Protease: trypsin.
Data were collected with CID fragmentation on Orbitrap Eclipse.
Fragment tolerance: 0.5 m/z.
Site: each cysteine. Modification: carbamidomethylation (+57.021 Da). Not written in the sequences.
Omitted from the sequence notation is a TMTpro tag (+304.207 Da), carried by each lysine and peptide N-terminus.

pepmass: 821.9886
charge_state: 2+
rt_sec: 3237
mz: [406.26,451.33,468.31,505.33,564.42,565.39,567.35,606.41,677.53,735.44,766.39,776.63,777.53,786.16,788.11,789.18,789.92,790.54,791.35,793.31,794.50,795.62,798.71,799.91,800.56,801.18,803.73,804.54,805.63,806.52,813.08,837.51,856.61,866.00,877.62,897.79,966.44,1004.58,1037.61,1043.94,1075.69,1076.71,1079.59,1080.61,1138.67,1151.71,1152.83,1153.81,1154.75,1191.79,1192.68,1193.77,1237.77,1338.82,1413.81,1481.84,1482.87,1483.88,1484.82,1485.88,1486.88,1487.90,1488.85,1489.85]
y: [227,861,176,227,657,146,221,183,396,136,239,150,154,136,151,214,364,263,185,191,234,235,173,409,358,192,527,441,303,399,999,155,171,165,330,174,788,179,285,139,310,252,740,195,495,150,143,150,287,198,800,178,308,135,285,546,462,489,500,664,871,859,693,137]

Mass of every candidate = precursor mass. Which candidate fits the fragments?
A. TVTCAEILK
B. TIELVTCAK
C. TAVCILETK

A

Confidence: 0.99
Peak annotations: 406.26 b1 | 451.33 y1 | 505.33 b2 | 564.42 y2 | 565.39 y2 M+1 | 606.41 b3 | 677.53 y3 | 766.39 b4 | 806.52 y4 | 813.08 parent-H2O++ | 837.51 b5 | 877.62 y5 | 966.44 b6 | 1037.61 y6 | 1079.59 b7 | 1080.61 b7 M+1 | 1138.67 y7 | 1192.68 b8 | 1193.77 b8 M+1 | 1237.77 y8